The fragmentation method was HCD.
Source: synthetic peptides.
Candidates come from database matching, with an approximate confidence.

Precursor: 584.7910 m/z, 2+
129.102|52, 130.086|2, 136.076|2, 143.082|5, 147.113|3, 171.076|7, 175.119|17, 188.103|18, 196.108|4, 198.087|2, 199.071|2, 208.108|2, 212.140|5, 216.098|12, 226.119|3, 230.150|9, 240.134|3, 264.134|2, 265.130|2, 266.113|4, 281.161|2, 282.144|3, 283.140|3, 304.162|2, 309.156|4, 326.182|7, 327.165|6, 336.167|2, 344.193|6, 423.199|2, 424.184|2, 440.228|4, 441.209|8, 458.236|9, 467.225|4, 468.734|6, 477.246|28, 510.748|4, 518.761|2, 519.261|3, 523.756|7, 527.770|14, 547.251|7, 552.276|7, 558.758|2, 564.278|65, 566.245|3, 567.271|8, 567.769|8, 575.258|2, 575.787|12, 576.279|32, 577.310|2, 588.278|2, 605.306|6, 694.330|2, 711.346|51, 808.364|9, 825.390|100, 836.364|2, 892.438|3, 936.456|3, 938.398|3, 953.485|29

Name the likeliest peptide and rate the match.
#1 NTKNFPYER - 99%

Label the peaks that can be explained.
y(1) +R 175.119, y(2) +E 304.162, y(3) +Y 467.225, y(4) +P 564.278, y(5) +F 711.346, y(6) +N 825.390, y(7) +K 953.485, y(7)++ 477.246, y(8)++ +T 527.770, b(2) +NT 216.098, b(3) +K 344.193, b(4) +N 458.236, b(5) +F 605.306, y(4)-NH3 547.251, y(6)-NH3 808.364, y(7)-NH3 936.456, y(7)-NH3++ 468.734, y(8)-H2O++ 518.761, y(8)-NH3++ 519.261, b(2)-H2O 198.087, b(2)-NH3 199.071, b(3)-H2O 326.182, b(3)-NH3 327.165, b(4)-H2O 440.228, b(4)-NH3 441.209, b(5)-NH3 588.278, a(2) 188.103, a(5) 577.310, parent-H2O++ 575.787, parent-NH3++ 576.279, TK-H2O internal 212.140, TK internal 230.150, imm. Y 136.076